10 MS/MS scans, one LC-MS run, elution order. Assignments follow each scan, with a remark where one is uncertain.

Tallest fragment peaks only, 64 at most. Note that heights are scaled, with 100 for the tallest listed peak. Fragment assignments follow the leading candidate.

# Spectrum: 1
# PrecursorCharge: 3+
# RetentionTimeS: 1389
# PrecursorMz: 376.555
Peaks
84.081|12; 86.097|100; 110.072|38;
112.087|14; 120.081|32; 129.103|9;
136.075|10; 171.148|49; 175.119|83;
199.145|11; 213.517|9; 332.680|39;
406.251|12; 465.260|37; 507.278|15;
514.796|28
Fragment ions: 175.119: y1; 465.260: y8++; 514.796: y9++; 199.145: b2; 171.148: a2; 86.097: immonium L/I; 112.087: immonium R-NH3
Top hit: VVVREGEAIR
P(correct): 65%
Measured neutral mass: 1126.643 Da

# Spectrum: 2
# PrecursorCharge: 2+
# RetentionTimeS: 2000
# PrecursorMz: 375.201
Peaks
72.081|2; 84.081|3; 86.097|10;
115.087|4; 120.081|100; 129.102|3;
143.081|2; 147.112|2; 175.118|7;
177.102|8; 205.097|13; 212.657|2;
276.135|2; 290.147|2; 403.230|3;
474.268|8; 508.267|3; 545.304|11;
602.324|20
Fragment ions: 290.147: y2; 403.230: y3; 474.268: y4; 545.304: y5; 602.324: y6; 205.097: b2; 276.135: b3; 177.102: a2; 115.087: internal AA-CO; 143.081: internal AA; 86.097: immonium L/I; 120.081: immonium F
Top hit: FGAALRD
P(correct): 85%
Alternative assignments: FGAAIRD (10%)
PTMs: none | Bonds covered: 5 of 6 | Measured neutral mass: 748.387 Da

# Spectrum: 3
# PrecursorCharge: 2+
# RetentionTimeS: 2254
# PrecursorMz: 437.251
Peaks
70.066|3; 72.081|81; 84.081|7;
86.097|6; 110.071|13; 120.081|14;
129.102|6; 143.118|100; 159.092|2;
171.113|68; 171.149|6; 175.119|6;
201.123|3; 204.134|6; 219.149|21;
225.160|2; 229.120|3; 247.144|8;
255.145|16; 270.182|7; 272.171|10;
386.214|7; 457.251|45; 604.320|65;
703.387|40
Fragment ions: -
Top hit: none found
Measured neutral mass: 872.487 Da

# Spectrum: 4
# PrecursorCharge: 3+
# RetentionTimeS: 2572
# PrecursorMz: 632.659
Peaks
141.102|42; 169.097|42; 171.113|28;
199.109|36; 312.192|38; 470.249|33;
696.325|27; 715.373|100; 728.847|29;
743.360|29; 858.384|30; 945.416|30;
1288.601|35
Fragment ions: 470.249: y4; 743.360: y6; 858.384: y7; 945.416: y8; 1288.601: y11; 728.847: y13++; 199.109: b2; 312.192: b3; 171.113: a2; 141.102: internal PA-CO; 169.097: internal PA
Top hit: TPLKPALETSDC[+57.0215]LHASR
P(correct): 99%
PTMs: carbamidomethylation on C12 | Bonds covered: 8 of 16 | Measured neutral mass: 1894.955 Da

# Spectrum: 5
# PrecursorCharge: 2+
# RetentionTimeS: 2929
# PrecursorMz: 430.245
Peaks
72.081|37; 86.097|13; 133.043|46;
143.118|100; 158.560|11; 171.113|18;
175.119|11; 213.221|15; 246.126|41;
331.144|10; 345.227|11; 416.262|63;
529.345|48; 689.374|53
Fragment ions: 175.119: y1; 345.227: y3; 416.262: y4; 529.345: y5; 689.374: y6; 171.113: b2; 331.144: b3; 143.118: a2; 72.081: immonium V; 86.097: immonium L/I; 133.043: immonium C(cam)
Top hit: AVC[+57.0215]LALGR
P(correct): 99%
PTMs: carbamidomethylation on C3 | Bonds covered: 5 of 7 | Measured neutral mass: 858.475 Da

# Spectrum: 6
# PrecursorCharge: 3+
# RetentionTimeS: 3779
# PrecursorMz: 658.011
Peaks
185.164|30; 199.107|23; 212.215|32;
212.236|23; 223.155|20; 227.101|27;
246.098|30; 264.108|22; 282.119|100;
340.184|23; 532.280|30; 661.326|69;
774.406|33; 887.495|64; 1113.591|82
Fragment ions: 532.280: y5; 661.326: y6; 774.406: y7; 887.495: y8; 1113.591: y10; 282.119: b3; 264.108: b3-H2O; 199.107: internal PE-CO; 227.101: internal PE; 340.184: internal PEL
Top hit: GSHIVLDHPELLEATQGR
P(correct): 90%
PTMs: none | Bonds covered: 6 of 17 | Measured neutral mass: 1971.011 Da

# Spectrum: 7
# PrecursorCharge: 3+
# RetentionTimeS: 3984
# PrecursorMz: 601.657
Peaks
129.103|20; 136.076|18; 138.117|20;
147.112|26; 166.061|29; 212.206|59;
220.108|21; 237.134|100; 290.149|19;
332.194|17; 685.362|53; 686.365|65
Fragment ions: 147.112: y1; 332.194: y3; 237.134: b2; 129.103: y1-H2O; 136.076: immonium Y
Top hit: VHLYEAGVGREFLANK
P(correct): 60%
Measured neutral mass: 1801.949 Da

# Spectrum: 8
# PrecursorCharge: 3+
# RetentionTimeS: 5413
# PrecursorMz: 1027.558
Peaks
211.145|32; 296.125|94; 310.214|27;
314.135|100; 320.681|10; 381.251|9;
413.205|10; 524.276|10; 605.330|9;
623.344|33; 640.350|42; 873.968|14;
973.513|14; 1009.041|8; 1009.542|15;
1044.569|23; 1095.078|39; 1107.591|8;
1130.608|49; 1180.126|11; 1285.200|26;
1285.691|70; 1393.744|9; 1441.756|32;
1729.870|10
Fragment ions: -
Top hit: no peptide assigned
Measured neutral mass: 3079.652 Da

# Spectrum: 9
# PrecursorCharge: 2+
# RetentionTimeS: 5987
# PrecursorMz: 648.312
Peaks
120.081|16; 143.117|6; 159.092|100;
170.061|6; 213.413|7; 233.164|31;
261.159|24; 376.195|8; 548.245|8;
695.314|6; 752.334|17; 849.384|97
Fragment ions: 376.195: y3; 548.245: y5; 695.314: y6; 752.334: y7; 849.384: y8; 261.159: b2; 233.164: a2; 120.081: immonium F; 159.092: immonium W
Top hit: FLWPGFGDNSR
P(correct): 99%
PTMs: none | Bonds covered: 6 of 10 | Measured neutral mass: 1294.609 Da

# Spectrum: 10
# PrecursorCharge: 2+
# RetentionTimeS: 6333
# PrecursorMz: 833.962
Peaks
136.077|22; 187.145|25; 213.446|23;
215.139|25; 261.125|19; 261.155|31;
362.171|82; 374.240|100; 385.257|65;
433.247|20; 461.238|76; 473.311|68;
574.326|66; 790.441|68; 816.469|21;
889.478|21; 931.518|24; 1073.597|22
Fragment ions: -
Top hit: unknown
Measured neutral mass: 1665.909 Da

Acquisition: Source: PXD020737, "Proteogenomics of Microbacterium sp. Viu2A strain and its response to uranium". Biological source: Microbacterium sp. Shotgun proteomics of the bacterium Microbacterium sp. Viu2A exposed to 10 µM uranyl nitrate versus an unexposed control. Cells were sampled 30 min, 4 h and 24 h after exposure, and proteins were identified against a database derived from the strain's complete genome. Experimental condition: strain: Viu2A. Proteins were cut into peptides with trypsin. Instrument used: Q Exactive HF.